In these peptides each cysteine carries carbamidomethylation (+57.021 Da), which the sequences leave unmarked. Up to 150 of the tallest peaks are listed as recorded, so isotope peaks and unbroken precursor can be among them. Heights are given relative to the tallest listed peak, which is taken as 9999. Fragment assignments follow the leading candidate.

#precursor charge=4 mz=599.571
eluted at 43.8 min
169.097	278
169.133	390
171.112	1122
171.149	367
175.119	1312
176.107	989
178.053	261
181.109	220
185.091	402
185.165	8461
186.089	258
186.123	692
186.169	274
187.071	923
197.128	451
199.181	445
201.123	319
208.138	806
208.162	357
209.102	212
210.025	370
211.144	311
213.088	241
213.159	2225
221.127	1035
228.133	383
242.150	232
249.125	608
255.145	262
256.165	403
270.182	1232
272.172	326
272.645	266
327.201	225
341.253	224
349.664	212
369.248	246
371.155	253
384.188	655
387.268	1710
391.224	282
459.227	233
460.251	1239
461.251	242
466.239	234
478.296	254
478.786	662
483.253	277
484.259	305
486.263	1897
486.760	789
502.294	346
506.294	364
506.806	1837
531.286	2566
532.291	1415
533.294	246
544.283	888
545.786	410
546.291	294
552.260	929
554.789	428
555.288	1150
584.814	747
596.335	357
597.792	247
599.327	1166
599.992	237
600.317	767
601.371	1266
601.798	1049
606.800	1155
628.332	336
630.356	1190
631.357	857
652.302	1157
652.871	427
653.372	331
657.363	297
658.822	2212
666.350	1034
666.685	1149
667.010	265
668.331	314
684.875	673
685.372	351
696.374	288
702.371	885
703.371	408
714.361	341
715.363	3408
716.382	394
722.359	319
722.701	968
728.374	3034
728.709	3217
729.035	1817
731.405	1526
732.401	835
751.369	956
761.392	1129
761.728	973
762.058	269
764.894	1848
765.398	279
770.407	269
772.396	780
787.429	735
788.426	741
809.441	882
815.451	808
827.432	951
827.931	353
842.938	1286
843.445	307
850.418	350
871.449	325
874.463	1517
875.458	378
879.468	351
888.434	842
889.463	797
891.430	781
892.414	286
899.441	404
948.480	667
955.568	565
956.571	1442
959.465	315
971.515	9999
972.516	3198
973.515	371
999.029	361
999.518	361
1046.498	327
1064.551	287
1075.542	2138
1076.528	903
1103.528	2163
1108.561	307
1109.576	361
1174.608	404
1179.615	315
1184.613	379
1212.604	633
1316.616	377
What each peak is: y1 +R at 175.119, y3 +VL at 387.268, y4 +D at 502.294, y5 +V at 601.371, y6 +D at 716.382, y7 +A at 787.429, y8 +S at 874.463, y9 +P at 971.515, y9^2+ at 486.263, y10 +H at 1108.561, y10^2+ at 554.789, y11 +A at 1179.615, y13^2+ +VL at 696.374, y15^2+ +DF at 827.432, y19^2+ at 999.029, y19^3+ at 666.350, y21^3+ +GE at 728.374, b2 +LV at 213.159, b3 +G at 270.182, b15^2+ at 761.392, y7-17 at 770.407, y10-18^2+ at 545.786, a2 at 185.165, int. PSAD at 371.155, a2 iso1 at 186.169, y9^2+ iso1 at 486.760, y10-18^2+ iso1 at 546.291, y19^3+ iso1 at 666.685, y21^3+ iso1 at 728.709, y7 iso1 at 788.426, y15^2+ iso1 at 827.931, y9 iso1 at 972.516, y9 iso2 at 973.515
Peptide candidates:
1. LVGETGGKDFVLAHPSADVDVLR (high, 99%)
PTMs: none | Chemical formula: C106H171N29O34 | Theoretical neutral mass: 2394.2543 Da | Intensity explained: 40% | Species: Amycolatopsis mediterranei | Observed mass: 2394.255 Da | Order taken from the database: L1-V2, T5-K8, D9-F10, V11-L12, V21-L22
Likely also present: FTPSGAAVANFTVASTPR [z=3] - b2 at 249.125, y2 at 272.172, y4 at 460.251, y5 at 531.286, y6 at 630.356, y7 at 731.405

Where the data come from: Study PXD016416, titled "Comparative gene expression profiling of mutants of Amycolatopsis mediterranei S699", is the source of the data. Material from Amycolatopsis mediterranei S699 was analysed. Recorded for this sample: material: cells. For digestion, trypsin was used. The data come from Q Exactive.